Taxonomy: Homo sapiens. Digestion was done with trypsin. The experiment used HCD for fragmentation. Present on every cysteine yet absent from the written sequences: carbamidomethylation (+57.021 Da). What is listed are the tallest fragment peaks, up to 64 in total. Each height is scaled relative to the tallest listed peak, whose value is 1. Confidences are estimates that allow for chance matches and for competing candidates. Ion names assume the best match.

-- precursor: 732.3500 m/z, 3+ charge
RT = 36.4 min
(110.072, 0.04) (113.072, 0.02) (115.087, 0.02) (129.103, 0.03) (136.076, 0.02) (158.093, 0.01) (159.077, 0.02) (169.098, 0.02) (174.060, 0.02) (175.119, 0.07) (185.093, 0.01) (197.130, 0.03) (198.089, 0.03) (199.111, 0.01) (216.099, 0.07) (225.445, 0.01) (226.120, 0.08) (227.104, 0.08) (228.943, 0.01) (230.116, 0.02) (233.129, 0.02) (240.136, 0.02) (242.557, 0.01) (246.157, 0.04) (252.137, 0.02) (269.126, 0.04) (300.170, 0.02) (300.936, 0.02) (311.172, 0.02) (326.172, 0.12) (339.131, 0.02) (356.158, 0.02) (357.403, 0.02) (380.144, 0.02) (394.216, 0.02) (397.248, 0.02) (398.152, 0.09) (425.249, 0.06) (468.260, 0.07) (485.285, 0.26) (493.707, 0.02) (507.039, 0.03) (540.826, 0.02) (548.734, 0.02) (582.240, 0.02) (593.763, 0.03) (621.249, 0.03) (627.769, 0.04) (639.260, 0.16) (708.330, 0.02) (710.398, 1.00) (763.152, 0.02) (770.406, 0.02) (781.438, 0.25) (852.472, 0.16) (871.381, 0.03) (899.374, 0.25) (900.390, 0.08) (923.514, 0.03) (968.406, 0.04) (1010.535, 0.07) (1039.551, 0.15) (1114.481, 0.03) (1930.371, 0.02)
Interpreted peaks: {"y1": 175.119, "y2": 246.157, "y5": 485.285, "y7": 710.398, "y8": 781.438, "y9": 852.472, "y10": 923.514, "y11": 1010.535, "b1": 174.060, "b3": 398.152, "b5": 582.240, "b6": 639.260, "b8": 899.374, "b9^2": 493.707, "b10": 1114.481, "y1-NH3": 158.093, "y3-NH3": 300.170, "y5-NH3": 468.260, "b3-H2O": 380.144, "b6-H2O": 621.249, "b9-H2O": 968.406, "b10-H2O^2": 548.734, "b12-H2O^2": 627.769, "a8": 871.381, "int(AS)": 159.077, "int(AP)": 169.098, "int(PS)": 185.093, "int(SQ-H2O)": 198.089, "int(SQ)": 216.099, "int(PQ)": 226.120, "int(ASA)": 230.116, "int(AAP)": 240.136, "int(AAAP)": 311.172, "immonium H": 110.072, "immonium Y": 136.076}
ID: (+42.01)-MSHPSGPYSQASAAAPQPAAAR - 99%
PTMs: acetylation on the N-terminus
Formula: C93H143N29O31S
Explained intensity: 76%
Cleavages seen: 15 of 21
Protein match: Rabphilin-3A (RPH3A, Q9Y2J0)
Position in protein: 349-370
Precursor neutral mass: 2194.028 Da